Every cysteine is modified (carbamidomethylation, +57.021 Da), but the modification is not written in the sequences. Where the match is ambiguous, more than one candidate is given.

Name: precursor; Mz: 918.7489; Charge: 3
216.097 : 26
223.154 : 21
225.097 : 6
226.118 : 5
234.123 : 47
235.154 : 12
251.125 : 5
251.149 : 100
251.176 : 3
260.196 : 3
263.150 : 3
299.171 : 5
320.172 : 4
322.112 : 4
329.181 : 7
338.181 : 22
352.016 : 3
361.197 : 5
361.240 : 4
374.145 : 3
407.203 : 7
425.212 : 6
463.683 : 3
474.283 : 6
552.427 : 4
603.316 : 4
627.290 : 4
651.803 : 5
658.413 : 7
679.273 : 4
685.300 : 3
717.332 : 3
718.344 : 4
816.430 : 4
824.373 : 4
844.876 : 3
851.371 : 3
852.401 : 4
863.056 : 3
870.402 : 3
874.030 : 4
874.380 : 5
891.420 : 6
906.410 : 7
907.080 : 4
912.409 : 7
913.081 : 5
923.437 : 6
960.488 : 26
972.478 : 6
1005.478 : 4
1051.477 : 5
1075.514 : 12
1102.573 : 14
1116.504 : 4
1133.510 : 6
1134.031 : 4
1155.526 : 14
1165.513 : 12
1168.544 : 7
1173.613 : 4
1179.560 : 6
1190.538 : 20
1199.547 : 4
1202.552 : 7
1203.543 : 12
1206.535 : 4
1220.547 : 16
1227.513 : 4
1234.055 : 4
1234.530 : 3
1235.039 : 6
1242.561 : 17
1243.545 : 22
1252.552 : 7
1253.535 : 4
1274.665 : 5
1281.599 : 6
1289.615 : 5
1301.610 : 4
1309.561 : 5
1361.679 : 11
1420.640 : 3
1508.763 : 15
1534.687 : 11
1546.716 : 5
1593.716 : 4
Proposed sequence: LHSSPQM(ox)AAQHNM(ox)VDDGSGGVEIWR (prob. 75%); or LHSSPQM(ox)AAQH(ox)NMVDDGSGGVEIWR (prob. 10%)
The peaks do not settle the modification site.
From protein: Scinderin (Scin, Q60604) | Protein's organism: Mus musculus | Precursor neutral mass: 2753.225 Da
Fragment ions, assuming the first:
251.149 b_2
960.488 y_9
338.181 b_3
1243.545 y_23-H2O++
223.154 a_2
1190.538 y_11
1220.547 y_23-CH4SO++
1075.514 y_10
1165.513 y_21++
1252.552 y_23++
407.203 b_4-H2O
1133.510 y_21-CH4SO++
474.283 y_3
425.212 b_4
361.197 y_2
1289.615 y_12
816.430 y_7
320.172 b_3-H2O
851.371 b_8-NH3

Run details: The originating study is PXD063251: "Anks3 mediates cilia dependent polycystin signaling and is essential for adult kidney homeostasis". The analysed material came from Mus musculus. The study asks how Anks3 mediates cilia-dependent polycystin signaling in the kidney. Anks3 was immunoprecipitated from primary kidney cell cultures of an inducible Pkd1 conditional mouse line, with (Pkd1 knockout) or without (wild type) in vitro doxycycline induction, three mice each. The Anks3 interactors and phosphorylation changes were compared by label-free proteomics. Enzymatic digestion was performed using trypsin. MS used: Q Exactive Plus.